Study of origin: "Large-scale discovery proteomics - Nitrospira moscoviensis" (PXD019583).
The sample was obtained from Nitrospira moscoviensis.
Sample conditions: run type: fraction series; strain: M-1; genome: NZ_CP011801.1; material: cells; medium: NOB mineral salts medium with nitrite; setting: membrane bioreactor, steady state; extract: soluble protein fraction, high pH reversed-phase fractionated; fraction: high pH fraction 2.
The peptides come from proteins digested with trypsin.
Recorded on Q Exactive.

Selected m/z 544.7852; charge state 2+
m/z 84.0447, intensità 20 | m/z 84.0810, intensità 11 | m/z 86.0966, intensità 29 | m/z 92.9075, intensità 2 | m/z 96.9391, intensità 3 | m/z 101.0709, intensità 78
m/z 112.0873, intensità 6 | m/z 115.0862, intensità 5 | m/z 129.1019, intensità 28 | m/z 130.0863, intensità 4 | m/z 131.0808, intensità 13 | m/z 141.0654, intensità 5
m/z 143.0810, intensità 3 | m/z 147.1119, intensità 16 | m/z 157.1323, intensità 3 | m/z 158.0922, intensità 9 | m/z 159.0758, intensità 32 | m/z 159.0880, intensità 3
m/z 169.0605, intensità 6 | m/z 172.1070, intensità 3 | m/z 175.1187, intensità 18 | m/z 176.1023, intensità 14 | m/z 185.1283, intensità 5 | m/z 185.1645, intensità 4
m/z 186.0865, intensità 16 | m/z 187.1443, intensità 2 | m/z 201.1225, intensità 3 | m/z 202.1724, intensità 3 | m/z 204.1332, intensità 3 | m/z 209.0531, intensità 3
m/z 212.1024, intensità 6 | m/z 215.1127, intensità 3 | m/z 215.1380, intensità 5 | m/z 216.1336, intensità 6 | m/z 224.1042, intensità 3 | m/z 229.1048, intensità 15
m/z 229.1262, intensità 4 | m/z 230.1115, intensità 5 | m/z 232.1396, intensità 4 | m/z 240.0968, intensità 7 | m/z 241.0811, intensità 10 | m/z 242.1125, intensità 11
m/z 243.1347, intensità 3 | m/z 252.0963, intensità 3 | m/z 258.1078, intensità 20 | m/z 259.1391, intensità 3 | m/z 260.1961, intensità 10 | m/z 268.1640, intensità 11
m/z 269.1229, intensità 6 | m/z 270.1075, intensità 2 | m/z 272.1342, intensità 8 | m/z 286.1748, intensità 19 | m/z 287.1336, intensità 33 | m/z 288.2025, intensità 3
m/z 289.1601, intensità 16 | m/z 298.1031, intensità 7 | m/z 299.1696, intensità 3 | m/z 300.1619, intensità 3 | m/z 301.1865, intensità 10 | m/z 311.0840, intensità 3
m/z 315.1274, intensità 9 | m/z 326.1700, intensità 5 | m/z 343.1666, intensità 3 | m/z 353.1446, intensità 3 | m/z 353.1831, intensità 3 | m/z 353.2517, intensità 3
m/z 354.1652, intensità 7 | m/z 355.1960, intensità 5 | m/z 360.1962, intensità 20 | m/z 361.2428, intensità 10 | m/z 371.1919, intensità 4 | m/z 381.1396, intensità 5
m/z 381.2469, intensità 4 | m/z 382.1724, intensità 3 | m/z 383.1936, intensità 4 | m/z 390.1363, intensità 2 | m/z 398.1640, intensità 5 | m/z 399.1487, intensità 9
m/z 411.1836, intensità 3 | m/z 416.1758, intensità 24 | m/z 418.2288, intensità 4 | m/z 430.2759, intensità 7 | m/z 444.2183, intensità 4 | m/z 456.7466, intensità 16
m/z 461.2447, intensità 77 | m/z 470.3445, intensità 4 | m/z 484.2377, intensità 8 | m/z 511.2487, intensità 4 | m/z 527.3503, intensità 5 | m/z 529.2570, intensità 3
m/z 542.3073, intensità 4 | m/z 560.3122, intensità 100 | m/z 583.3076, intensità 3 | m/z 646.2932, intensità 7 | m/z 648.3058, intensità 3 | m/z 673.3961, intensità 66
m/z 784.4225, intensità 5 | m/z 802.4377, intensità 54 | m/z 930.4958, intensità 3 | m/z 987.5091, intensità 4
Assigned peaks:
- 175.1187: y1+ +R
- 232.1396: y2+ +G
- 289.1601: y3+ +G
- 360.1962: y4+ +A
- 461.2447: y5+ +T
- 560.3122: y6+ +V
- 673.3961: y7+ +I
- 802.4377: y8+ +E
- 930.4958: y9+ +Q
- 987.5091: y10+ +G
- 159.0758: b2+ +TG
- 287.1336: b3+ +Q
- 416.1758: b4+ +E
- 529.2570: b5+ +I
- 158.0922: y1-NH3+
- 215.1127: y2-NH3+
- 272.1342: y3-NH3+
- 343.1666: y4-NH3+
- 444.2183: y5-NH3+
- 542.3073: y6-H2O+
- 784.4225: y8-H2O+
- 456.7466: y9-H2O++
- 141.0654: b2-H2O+
- 269.1229: b3-H2O+
- 270.1075: b3-NH3+
- 398.1640: b4-H2O+
- 399.1487: b4-NH3+
- 511.2487: b5-H2O+
- 131.0808: a2+
- 259.1391: a3+
- 186.0865: int GQ
- 201.1225: int VT
- 212.1024: int TAG-H2O
- 215.1380: int EI-CO
- 230.1115: int TAG
- 240.0968: int QE-H2O
- 243.1347: int EI
- 258.1078: int QE
- 315.1274: int GQE
- 353.1831: int QEI-H2O
- 371.1919: int QEI
- 84.0447: Imm-E-H2O
- 86.0966: Imm-L/I
- 101.0709: Imm-Q
- 112.0873: Imm-R-NH3
Candidate: TGQEIVTAGGR [secure, 99%]
Mods: none
Molecular formula: C44H77N15O17
Monoisotopic mass: 1087.5622 Da
Explained intensity: 70%
Bonds covered: 10 of 10
Protein: Phosphoribosylamine--glycine ligase (purD, A0A0K2GC88)
Location: 369-379
Taxon: Nitrospira moscoviensis
Order not shown by the fragments: none